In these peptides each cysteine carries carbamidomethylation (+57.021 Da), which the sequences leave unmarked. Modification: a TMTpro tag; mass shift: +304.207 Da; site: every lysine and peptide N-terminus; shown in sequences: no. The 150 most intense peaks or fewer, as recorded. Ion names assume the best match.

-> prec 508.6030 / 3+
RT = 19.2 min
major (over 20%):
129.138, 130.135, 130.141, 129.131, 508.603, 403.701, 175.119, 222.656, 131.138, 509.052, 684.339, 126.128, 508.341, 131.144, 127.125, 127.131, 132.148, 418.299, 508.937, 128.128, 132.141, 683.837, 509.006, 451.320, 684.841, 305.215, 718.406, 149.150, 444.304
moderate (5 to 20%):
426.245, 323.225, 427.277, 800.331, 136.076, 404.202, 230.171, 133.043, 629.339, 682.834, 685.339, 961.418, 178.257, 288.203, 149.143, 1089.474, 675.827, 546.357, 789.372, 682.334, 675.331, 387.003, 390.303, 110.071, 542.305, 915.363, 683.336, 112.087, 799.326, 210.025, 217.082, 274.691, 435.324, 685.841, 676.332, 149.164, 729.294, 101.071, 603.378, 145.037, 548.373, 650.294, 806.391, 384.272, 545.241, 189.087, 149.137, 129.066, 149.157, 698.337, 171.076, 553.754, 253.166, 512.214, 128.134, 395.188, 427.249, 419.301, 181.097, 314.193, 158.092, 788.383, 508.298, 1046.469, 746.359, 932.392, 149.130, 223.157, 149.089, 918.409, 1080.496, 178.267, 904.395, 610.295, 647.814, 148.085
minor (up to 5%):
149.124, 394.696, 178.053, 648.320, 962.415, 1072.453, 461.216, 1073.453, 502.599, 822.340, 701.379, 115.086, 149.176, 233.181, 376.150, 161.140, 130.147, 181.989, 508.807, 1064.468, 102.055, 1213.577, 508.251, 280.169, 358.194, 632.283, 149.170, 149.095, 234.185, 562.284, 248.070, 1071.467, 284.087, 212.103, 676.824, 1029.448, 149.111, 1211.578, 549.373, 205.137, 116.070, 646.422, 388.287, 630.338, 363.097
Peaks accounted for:
m/z 129.138: reporter ion
m/z 130.135: reporter ion
m/z 130.141: reporter ion
m/z 129.131: reporter ion
m/z 508.603: prec(3+)
m/z 403.701: y6(2+)
m/z 175.119: y1
m/z 222.656: y3(2+)
m/z 131.138: reporter ion
m/z 126.128: reporter ion
m/z 131.144: reporter ion
m/z 127.125: reporter ion
m/z 127.131: reporter ion
m/z 132.148: reporter ion
m/z 418.299: b1
m/z 508.937: prec(3+) iso1
m/z 128.128: reporter ion
m/z 132.141: reporter ion
m/z 305.215: intact tag
m/z 718.406: b4
m/z 444.304: y3
m/z 427.277: y3-17
m/z 404.202: y6(2+) iso1
m/z 133.043: imm(C(cam))
m/z 629.339: y5-17
m/z 961.418: y8-17
m/z 1089.474: y9-17
m/z 546.357: b2
m/z 789.372: y6-17
m/z 390.303: a1
m/z 542.305: y4-17
m/z 112.087: imm(R-17)
m/z 101.071: imm(Q)
m/z 603.378: b3
m/z 806.391: y6
m/z 545.241: y9-17(2+)
m/z 553.754: y9(2+)
m/z 128.134: reporter ion
m/z 395.188: y6-17(2+)
m/z 419.301: b1 iso1
m/z 314.193: y2-17
m/z 158.092: y1-17
m/z 788.383: y6-18
m/z 223.157: y3(2+) iso1
m/z 1080.496: b7
m/z 904.395: y7-17
m/z 394.696: y6-18(2+)
m/z 962.415: y8-17 iso1
m/z 461.216: y7(2+)
m/z 502.599: prec-18(3+)
m/z 701.379: b4-17
m/z 130.147: reporter ion
m/z 280.169: y4(2+)
m/z 248.070: internal CS
m/z 630.338: y5-17 iso1
m/z 363.097: internal DCS
Call: LQGDCSDLRR (99%)
Formula: C55[13C]7H107N19[15N]2O21S | Calculated mass: 1522.7847 Da | Precursor mass error: +1.6 ppm | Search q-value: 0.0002 | From protein: von Willebrand factor (Vwf, Q8CIZ8) | Protein's organism: Mus musculus | Residues whose order the peaks leave open: C5-S6, L8-R9

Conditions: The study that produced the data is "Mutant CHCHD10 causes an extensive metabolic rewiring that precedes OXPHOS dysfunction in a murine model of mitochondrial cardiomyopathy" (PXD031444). The sample derives from Mus musculus. Experimental condition: material: heart. The sample was digested using trypsin. The instrument was Orbitrap Fusion Lumos, and the fragmentation method was HCD.